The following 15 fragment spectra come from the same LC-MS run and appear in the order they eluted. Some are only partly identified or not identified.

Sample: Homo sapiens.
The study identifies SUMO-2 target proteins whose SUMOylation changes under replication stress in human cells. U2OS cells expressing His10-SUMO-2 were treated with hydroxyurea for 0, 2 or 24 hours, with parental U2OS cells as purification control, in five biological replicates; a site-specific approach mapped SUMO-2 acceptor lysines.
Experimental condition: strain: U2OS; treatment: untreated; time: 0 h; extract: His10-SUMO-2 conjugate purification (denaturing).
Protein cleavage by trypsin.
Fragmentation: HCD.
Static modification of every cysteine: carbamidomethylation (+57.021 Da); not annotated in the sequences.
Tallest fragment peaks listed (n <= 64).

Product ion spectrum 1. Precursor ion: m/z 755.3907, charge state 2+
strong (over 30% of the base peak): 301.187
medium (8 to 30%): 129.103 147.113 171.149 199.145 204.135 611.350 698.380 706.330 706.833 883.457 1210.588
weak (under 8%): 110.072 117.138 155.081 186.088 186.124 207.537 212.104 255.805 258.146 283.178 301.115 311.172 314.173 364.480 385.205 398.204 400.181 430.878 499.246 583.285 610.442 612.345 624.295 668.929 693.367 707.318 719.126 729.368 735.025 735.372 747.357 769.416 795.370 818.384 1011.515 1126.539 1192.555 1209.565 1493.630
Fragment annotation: 301.187: y3, 611.350: y6, 204.135: y2, 171.149: a2, 698.380: y7, 129.103: y1-H2O, 199.145: b2, 147.113: y1, 883.457: y9, 314.173: b3, 1011.515: y10, 311.172: int PNV, 769.416: y8, 1192.555: b12-NH3, 1209.565: b12, 795.370: b8-NH3, 400.181: int VN[+0.9840]AN, 398.204: int SPNV, 301.115: int N[+0.9840]AN, 385.205: b4, 499.246: b5, 155.081: int PG, 186.124: y2-H2O, 283.178: y3-H2O, 212.104: int PN, 186.088: int AN
Leading candidate: VVN[+0.9840]ANQNASPNVPGK (moderate); else VVNAN[+0.9840]QNASPNVPGK (very weak)
The peaks do not settle the modification site.

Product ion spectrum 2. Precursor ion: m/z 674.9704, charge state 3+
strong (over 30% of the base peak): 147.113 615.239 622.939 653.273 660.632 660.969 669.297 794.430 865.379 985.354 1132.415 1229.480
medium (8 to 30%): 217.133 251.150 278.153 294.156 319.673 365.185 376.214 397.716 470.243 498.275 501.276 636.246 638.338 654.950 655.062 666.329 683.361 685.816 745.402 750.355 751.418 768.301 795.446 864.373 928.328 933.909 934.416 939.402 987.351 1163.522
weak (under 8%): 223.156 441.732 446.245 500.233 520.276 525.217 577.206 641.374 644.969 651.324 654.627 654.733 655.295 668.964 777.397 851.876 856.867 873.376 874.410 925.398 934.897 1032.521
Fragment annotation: 985.354: y8, 794.430: b6, 622.939: y15+++, 669.297: prec-NH3+++, 1229.480: y10, 615.239: y10++, 1132.415: y9, 865.379: y14++, 653.273: y5, 147.113: y1, 934.416: y15++ 13C, 685.816: b11++, 928.328: y7, 278.153: y2, 294.156: b2, 768.301: y6, 501.276: int SREK, 365.185: y3, 933.909: y15++, 397.716: b6++, 638.338: a5, 666.329: b5, 636.246: y5-NH3, 864.373: b14-H2O++, 525.217: y4, 777.397: b6-NH3, 856.867: y14-NH3++, 668.964: prec-H2O+++, 925.398: y15-NH3++, 873.376: b14++, 446.245: b7++, 577.206: int PFGCD
Leading candidate: [+43.0058]-IHSREKPFGCDQCSMK (very strong)

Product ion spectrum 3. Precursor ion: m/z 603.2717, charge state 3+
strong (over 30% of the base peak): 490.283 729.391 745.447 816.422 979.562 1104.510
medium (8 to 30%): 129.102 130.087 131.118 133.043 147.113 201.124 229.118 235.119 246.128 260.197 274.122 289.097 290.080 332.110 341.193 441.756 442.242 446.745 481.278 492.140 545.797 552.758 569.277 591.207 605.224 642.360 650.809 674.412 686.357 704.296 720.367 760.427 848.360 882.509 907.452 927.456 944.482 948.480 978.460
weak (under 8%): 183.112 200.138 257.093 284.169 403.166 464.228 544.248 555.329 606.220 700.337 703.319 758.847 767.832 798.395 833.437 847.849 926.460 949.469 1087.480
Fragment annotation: 816.422: y8, 729.391: y7, 1104.510: y10, 944.482: y9, 133.043: immonium C(cam), 442.242: y4, 642.360: y6, 605.224: b5, 274.122: b2, 927.456: y9-NH3, 201.124: int SL, 147.113: y1, 704.296: b6, 129.102: y1-H2O, 341.193: y3, 650.809: y12-H2O++, 290.080: int CE, 130.087: y1-NH3, 492.140: int CESD, 289.097: int CQ, 332.110: int ESD, 552.758: y10++, 246.128: a2, 555.329: y5, 758.847: y14-H2O++, 926.460: y9-H2O, 544.248: y10-NH3++, 703.319: y13++, 284.169: y2, 847.849: y15++, 1087.480: y10-NH3, 403.166: b3, 464.228: y9-NH3++, 183.112: int SL-H2O
Leading candidate: LCESDVCQSSSLTGHK (very strong)

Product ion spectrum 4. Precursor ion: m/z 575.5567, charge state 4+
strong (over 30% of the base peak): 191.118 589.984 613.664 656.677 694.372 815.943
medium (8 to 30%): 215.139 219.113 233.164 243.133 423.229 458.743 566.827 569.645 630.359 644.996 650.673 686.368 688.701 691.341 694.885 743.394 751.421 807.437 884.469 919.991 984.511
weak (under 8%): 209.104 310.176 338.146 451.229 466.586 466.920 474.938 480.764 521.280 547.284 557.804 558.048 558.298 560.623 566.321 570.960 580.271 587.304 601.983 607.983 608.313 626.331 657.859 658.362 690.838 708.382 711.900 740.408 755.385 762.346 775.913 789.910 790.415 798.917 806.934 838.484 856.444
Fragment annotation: 694.372: y17+++, 191.118: a2, 589.984: y14+++, 815.943: y13++, 613.664: y15+++, 656.677: y16+++, 751.421: y12++, 919.991: y15++, 219.113: b2, 743.394: y18+++, 884.469: y14++, 686.368: y11-NH3++, 630.359: y10++, 243.133: int LE, 694.885: y11++, 984.511: y16++, 215.139: int LE-CO, 807.437: y13-NH3++, 209.104: int AH, 338.146: int EAH, 451.229: int LEAH, 806.934: y13-H2O++, 838.484: y7, 626.331: y5
Leading candidate: AFLEAHELEQHRVIHERGK (very strong)

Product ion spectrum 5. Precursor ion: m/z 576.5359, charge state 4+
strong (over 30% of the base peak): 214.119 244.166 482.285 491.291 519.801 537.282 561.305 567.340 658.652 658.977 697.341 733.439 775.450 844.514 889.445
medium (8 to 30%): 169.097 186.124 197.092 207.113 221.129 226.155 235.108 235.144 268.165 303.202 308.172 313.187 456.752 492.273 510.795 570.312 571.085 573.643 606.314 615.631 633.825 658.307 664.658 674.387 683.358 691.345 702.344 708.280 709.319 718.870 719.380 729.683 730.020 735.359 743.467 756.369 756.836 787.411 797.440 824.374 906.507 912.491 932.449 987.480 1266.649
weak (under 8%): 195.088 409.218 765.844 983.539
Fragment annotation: 561.305: y5, 244.166: y2, 214.119: b2, 697.341: y19+++, 775.450: y7, 186.124: a2, 308.172: int HAV, 633.825: y12++, 226.155: y2-H2O, 683.358: y13++, 912.491: y8, 456.752: y8++, 492.273: y9++, 1266.649: y12, 674.387: y6, 787.411: y15++, 268.165: int IPG, 735.359: y20+++, 197.092: b2-NH3, 718.870: y14++, 987.480: y18-NH3++, 313.187: b3, 983.539: y9
Leading candidate: VNVQECHAVGPEAHTIPGYPK (very strong)

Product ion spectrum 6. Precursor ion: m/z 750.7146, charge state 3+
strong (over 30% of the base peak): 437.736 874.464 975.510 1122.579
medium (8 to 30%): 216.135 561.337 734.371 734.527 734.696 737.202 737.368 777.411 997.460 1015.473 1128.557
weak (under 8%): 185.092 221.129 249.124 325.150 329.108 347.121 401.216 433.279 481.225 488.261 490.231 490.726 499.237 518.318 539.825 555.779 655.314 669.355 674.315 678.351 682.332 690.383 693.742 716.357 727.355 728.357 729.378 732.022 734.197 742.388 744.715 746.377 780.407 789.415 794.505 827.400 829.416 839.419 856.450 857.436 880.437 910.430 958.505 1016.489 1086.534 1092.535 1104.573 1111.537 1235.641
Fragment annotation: 874.464: y9, 975.510: y10, 437.736: y9++, 1122.579: y11, 997.460: b10-H2O, 737.368: b14++, 1128.557: b11, 1015.473: b10, 777.411: y8, 561.337: y6, 216.135: int SK, 488.261: y10++, 555.779: b11-H2O++, 499.237: b10-H2O++, 857.436: y9-NH3, 329.108: b3-H2O, 1104.573: y11-H2O, 1111.537: b11-NH3, 728.357: b14-H2O++, 655.314: b6-H2O, 780.407: y16-H2O++, 789.415: y16++, 856.450: y9-H2O, 433.279: y4, 221.129: int FT-CO, 185.092: int PS, 910.430: b9-H2O, 690.383: y7, 827.400: b8, 744.715: prec-H2O+++, 249.124: int FT, 347.121: b3
Leading candidate: [+43.0058]-DTSKPTPGTSLFTPSEGAASKK (very strong)

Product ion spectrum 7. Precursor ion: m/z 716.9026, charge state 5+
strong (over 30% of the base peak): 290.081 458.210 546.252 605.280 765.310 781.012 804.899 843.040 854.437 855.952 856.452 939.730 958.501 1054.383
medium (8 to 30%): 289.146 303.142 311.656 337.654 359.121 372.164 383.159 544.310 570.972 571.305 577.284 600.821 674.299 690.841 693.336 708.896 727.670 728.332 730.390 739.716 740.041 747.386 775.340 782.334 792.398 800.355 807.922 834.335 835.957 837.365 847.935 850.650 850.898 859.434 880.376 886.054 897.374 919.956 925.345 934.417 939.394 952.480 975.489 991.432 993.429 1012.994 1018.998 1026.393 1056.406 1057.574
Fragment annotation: 605.280: b5, 1054.383: b8, 458.210: b4, 781.012: y17+++, 843.040: y18+++, 546.252: y4, 765.310: b6, 939.730: y20+++ 13C, 925.345: b7, 886.054: y19+++, 577.284: a5, 939.394: y20+++, 303.142: b5++, 727.670: y16+++, 1026.393: a8, 383.159: b6++
Leading candidate: [+43.0058]-SRGNFCCEWCSYQTPRRERWCDHMMK (strong)

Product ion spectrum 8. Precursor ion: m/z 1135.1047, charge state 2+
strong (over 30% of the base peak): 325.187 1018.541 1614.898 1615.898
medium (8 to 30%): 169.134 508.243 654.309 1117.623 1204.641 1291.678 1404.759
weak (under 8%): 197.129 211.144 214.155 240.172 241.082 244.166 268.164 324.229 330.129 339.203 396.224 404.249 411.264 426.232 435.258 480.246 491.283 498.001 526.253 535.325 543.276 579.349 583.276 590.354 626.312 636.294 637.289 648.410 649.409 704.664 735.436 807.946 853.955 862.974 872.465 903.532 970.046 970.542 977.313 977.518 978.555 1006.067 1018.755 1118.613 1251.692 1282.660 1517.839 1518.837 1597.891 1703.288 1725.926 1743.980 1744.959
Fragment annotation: 1615.898: y16 13C, 1614.898: y16, 1018.541: y10, 325.187: int PVQ, 1291.678: y13, 1404.759: y14, 654.309: b6, 1204.641: y12, 508.243: b5-H2O, 169.134: int PV-CO, 1117.623: y11, 862.974: y17-H2O++, 491.283: y5, 970.542: y19++ 13C, 197.129: int PV, 396.224: int APVQ, 1518.837: y15 13C, 590.354: y6, 1517.839: y15, 1725.926: y17-NH3, 330.129: b3, 807.946: y16++, 1597.891: y16-NH3, 977.518: b9, 636.294: b6-H2O, 649.409: int PVQPIL 13C, 535.325: int PVQPI, 970.046: y19++, 526.253: b5, 626.312: a6, 324.229: int PIL, 648.410: int PVQPIL, 211.144: int PI, 411.264: int PILS, 241.082: b2-H2O, 404.249: y4, 637.289: b6-NH3, 268.164: int APV, 339.203: int QPI
Leading candidate: EEAPVQPILSSVPTTEVSTGVK selected as M+1 (strong)

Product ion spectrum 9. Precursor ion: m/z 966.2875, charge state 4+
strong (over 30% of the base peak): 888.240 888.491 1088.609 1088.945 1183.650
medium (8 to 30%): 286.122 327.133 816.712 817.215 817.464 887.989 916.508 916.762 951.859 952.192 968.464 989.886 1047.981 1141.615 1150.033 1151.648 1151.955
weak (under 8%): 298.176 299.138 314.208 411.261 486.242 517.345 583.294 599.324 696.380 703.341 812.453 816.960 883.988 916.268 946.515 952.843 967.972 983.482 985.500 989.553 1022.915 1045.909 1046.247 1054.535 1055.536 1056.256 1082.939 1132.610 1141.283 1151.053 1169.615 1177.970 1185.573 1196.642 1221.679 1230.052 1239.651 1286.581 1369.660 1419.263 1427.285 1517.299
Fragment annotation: 1088.945: y28+++ 13C, 888.240: y31++++ 13C, 1088.609: y28+++, 888.491: y31++++ 13C2, 1183.650: y31+++, 952.192: y24+++ 13C, 916.508: b25+++, 887.989: y31++++, 286.122: int PGM, 951.859: y24+++, 989.886: y25+++ 13C, 517.345: y4, 599.324: b6, 314.208: b3, 583.294: int PGMPTV, 1056.256: y27+++, 989.553: y25+++, 298.176: int PTV, 696.380: b7, 411.261: b4, 1427.285: y24++
Leading candidate: TVIPGMPTVIPPGLTREQERAYIVQLQIEDLTRK (weak)

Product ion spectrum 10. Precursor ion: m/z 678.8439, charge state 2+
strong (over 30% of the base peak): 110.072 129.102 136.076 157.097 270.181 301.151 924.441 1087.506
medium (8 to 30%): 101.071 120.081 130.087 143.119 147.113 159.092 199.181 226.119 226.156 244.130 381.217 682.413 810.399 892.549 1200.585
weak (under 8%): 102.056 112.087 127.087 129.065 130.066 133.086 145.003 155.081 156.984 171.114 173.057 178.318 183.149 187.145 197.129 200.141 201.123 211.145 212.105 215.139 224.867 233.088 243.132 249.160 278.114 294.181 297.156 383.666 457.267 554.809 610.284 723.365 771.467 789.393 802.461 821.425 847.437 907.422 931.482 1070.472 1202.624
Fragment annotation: 129.102: a1, 157.097: b1, 136.076: immonium Y, 924.441: y8, 1087.506: y9, 270.181: b2, 120.081: immonium F, 810.399: y7, 147.113: y1, 1200.585: y10, 130.087: y1-NH3, 381.217: y3, 610.284: y5, 907.422: y8-NH3, 723.365: y6, 278.114: int YN, 1070.472: y9-NH3, 201.123: int SL, 294.181: y2
Leading candidate: [+43.0058]-ILYNSLNDSFK (very strong)

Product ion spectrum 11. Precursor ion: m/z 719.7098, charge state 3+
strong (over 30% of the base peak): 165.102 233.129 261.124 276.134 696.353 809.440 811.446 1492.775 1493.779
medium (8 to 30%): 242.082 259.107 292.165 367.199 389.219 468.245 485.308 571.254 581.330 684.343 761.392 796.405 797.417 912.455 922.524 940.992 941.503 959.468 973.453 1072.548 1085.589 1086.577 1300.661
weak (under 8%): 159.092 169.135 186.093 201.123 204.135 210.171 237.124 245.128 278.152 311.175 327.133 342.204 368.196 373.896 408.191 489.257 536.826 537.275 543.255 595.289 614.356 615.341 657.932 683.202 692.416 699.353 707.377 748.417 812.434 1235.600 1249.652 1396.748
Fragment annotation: 1493.779: y12 13C, 1492.775: y12, 809.440: y7, 276.134: b2, 696.353: y6, 468.245: y4, 581.330: y5, 259.107: b2-NH3, 922.524: y8, 389.219: int PYK, 367.199: y3, 940.992: y15++, 1085.589: y9, 684.343: int PFYYI, 761.392: b6, 571.254: int PFYY, 796.405: int PYKPFY, 204.135: y2, 408.191: int PFY, 342.204: int ILD
Leading candidate: FQPYKPFYYILDITYGK selected as M+1 (strong)

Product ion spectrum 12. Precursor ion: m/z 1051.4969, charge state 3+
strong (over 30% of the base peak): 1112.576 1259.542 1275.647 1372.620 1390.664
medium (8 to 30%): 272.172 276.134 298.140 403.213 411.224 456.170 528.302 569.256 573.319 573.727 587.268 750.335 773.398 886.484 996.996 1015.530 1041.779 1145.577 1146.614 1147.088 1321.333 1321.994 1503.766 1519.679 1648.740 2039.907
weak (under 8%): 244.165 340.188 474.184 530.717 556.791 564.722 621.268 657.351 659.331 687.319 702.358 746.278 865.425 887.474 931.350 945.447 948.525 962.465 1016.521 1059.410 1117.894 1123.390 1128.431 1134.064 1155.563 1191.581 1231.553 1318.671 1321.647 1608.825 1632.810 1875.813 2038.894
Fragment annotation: 1112.576: y10, 1390.664: y12, 1275.647: y11, 1503.766: y13, 773.398: y7, 573.319: y5, 403.213: y3, 272.172: y2, 886.484: y8, 411.224: int PEIA, 1015.530: y9, 702.358: y6, 556.791: y10++, 340.188: int PEI, 687.319: b12++, 530.717: b9++
Leading candidate: QRDSEMGQQSLLFQIDYPEIAEGIMPR selected as M+1 (weak); else QRDSEMGQQSLLFQ[+0.9840]IDYPEIAEGIMPR (weak)
A deamidated peptide is hard to tell from a heavier isotope of the unmodified one.

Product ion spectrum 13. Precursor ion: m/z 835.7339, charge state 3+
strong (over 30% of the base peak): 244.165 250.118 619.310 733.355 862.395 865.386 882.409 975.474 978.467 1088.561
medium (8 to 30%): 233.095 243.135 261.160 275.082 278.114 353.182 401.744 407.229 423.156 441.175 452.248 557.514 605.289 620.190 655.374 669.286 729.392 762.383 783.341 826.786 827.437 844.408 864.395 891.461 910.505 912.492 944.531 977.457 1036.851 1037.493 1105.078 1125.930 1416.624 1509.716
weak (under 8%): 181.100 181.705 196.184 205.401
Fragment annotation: 975.474: y8, 619.310: y5, 250.118: a2, 862.395: y7, 1088.561: y9, 733.355: y6, 244.165: y2, 882.409: b7, 978.467: b8-NH3, 865.386: b7-NH3, 278.114: b2, 864.395: b7-H2O, 407.229: y3, 977.457: b8-H2O, 1509.716: y12, 441.175: b3, 1416.624: b11, 669.286: b5, 783.341: b6, 275.082: int CN, 243.135: int LE, 261.160: int FL
Leading candidate: NYYDLNVLCNFLLENPDYPK selected as M+1 (strong)

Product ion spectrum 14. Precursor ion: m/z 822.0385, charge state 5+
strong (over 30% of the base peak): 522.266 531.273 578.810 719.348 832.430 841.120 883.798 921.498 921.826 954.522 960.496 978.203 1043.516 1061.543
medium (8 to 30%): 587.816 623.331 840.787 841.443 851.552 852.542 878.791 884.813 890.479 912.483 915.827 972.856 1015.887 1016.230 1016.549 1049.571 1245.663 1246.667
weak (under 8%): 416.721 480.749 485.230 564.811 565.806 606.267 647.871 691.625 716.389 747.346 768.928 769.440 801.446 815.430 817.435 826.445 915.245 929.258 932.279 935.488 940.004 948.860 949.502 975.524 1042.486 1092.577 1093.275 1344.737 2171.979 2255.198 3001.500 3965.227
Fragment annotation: 978.203: y26+++, 921.826: y24+++ 13C, 883.798: y23+++, 1061.543: b8, 832.430: b6, 954.522: y25+++, 1043.516: b8-H2O, 841.120: y22+++ 13C, 921.498: y24+++, 522.266: b8-H2O++, 531.273: b8++, 578.810: b9-H2O++, 719.348: b5, 960.496: b7, 1049.571: y28+++, 1016.230: y27+++ 13C, 623.331: b10++, 1246.667: b10 13C, 1245.663: b10, 840.787: y22+++, 587.816: b9++, 1015.887: y27+++, 890.479: y15++, 768.928: y13++, 416.721: b6++, 975.524: y17++, 826.445: y14++, 817.435: y14-H2O++, 606.267: b4, 480.749: b7++, 1344.737: b11, 940.004: y16++, 647.871: y11++
Leading candidate: [+43.0058]-DYQRLLQTIAVLEAQRSQAVQDLESLGRHQREALK (strong)

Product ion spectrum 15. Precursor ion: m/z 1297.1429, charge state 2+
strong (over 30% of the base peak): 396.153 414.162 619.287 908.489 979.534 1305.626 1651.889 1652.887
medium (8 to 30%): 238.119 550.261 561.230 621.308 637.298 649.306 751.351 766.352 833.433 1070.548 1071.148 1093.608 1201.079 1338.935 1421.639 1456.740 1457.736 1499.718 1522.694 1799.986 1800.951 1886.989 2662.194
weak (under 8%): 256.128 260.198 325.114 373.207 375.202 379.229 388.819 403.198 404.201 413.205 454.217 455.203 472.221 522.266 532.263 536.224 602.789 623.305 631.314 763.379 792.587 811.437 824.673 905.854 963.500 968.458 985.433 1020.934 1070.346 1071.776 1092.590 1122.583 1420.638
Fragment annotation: 1652.887: y15 13C, 908.489: y8, 1651.889: y15, 414.162: b4, 979.534: y9, 396.153: b4-H2O, 561.230: b5, 238.119: int PSA-H2O, 649.306: int PGYSMI, 637.298: int PSAFFS, 325.114: b3-H2O, 811.437: y7, 256.128: int PSA, 403.198: int PSAF, 413.205: int PVTD, 260.198: y2
Leading candidate: [+43.0058]-DPSAFFSFPVTDFIAPGYSMIIK (strong)